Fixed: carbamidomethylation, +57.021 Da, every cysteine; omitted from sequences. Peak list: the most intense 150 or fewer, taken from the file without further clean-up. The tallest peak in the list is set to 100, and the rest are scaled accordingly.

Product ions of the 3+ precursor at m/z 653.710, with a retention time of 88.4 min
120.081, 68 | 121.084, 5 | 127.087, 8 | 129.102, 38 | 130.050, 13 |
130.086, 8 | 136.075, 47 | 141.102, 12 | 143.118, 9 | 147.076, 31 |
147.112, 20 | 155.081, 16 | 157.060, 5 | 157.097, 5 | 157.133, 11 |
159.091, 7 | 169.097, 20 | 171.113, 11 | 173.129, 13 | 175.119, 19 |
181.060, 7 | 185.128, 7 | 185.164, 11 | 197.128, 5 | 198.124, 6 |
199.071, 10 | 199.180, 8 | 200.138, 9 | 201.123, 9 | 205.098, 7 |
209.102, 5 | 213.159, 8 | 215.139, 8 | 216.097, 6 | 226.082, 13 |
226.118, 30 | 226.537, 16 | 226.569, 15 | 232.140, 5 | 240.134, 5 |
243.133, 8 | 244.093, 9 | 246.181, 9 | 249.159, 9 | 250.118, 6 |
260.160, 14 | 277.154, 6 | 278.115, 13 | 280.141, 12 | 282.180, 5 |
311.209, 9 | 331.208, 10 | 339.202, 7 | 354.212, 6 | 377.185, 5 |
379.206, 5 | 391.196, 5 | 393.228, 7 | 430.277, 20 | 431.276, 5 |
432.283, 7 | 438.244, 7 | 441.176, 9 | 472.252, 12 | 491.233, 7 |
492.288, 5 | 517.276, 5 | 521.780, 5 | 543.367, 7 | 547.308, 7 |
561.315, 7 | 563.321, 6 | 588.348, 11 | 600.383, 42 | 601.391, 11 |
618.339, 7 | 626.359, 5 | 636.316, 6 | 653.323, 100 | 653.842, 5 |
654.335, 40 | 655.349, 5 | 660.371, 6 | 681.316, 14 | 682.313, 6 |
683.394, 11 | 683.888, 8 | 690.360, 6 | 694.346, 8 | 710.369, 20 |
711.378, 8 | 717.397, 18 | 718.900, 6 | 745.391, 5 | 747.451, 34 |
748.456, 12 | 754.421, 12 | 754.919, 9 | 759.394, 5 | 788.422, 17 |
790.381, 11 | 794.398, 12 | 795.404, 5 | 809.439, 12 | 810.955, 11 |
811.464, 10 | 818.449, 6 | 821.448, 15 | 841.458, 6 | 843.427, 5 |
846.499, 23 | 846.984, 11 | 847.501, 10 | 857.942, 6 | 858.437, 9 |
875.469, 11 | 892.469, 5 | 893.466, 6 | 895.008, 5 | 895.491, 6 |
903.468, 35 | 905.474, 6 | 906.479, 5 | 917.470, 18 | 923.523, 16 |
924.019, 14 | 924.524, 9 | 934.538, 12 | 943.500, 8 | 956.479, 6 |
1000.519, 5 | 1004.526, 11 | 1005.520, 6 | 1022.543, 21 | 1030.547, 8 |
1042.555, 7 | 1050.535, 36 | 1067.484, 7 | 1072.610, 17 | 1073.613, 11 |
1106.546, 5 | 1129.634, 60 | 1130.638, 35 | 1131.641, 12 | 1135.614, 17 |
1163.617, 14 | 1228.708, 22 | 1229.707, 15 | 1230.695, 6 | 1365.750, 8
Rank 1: IGPAIAAHVGPEVFGLVVGR
Estimated probability: 0.99
PTMs: none; Elemental formula: C91H147N25O23; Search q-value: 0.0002; Protein's organism: Fervidobacterium pennivorans; Precursor neutral mass: 1958.108 Da
Fragment annotation: 120.081: immonium F | 1129.634: y11 | 600.383: y6 | 1130.638: y11 iso1 | 747.451: y7 | 226.118: internal GPA | 1228.708: y12 | 430.277: y4 | 175.119: y1 | 1072.610: y10 | 923.523: y19²⁺ | 1229.707: y12 iso1 | 924.019: y19²⁺ iso1 | 748.456: y7 iso1 | 280.141: internal AAH | 1131.641: y11 iso2 | 754.421: y15²⁺ | 171.113: b2 | 1073.613: y10 iso1 | 683.394: y13²⁺ | 810.955: y16²⁺ | 601.391: y6 iso1 | 331.208: y3 | 811.464: y16²⁺ iso1 | 754.919: y15²⁺ iso1 | 311.209: a4 | 924.524: y19²⁺ iso2 | 143.118: a2 | 1365.750: y13 | 543.367: y5 | 339.202: b4 | 561.315: internal PAIAAH | 718.900: y14²⁺ | 379.206: internal AAHV | 282.180: internal PAI | 232.140: y2 | 121.084: immonium F iso1 | 895.008: y18²⁺

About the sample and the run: The biological material was derived from Fervidobacterium pennivorans DSM 9078. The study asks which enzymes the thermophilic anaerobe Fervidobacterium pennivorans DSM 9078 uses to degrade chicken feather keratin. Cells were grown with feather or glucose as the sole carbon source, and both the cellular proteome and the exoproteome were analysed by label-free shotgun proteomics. Proteins were extracted by bead-beating, briefly run into SDS-PAGE as a single band, alkylated and digested with trypsin. Peptides were analysed on an Orbitrap Exploris 480 in data-dependent mode and quantified by spectral counting. Experimental condition: strain: DSM 9078; genome: CP003260. Digest: trypsin. The mass spectrometer used for acquisition was Orbitrap Exploris 480.